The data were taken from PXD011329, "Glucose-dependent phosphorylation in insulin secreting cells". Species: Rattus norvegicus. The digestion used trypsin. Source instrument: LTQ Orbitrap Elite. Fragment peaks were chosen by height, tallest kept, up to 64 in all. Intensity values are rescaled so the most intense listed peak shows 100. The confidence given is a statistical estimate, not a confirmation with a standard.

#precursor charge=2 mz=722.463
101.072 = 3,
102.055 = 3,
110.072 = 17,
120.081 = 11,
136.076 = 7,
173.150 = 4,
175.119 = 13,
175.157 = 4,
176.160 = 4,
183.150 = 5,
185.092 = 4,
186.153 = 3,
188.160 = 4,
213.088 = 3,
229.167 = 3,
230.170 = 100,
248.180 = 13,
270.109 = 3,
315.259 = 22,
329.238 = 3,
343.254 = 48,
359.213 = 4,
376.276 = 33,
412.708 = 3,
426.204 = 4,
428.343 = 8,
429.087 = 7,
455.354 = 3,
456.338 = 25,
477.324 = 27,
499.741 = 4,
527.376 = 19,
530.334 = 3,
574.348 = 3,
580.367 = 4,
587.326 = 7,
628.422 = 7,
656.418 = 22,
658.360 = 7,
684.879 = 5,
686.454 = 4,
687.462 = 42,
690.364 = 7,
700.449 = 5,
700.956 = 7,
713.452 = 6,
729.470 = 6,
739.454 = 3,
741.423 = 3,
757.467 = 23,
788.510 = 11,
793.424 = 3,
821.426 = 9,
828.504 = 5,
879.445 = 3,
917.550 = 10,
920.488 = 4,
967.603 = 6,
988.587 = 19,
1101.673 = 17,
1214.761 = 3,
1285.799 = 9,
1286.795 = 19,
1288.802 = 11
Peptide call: [+229.1629]-LIAETPITK[+229.1629], 99%
Matched intensity: 65%
Bonds covered: 7 of 8
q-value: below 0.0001
Protein: Gem-associated protein 5 (Gemin5, D3ZGD0)
Protein's organism: Rattus norvegicus
Observed mass: 1442.911 Da
Stretches of unproven order: P6-I7
Explained peaks:
230.170	cleaved tag
343.254	b1
687.462	y4
376.276	y1
477.324	y2
456.338	b2
757.467	b5
656.418	b4
315.259	a1
988.587	y7
527.376	b3
1101.673	y8
788.510	y5
917.550	y6
428.343	a2
628.422	a4
713.452	p-H2O²⁺
967.603	b7
729.470	a5
739.454	b5-H2O
102.055	imm E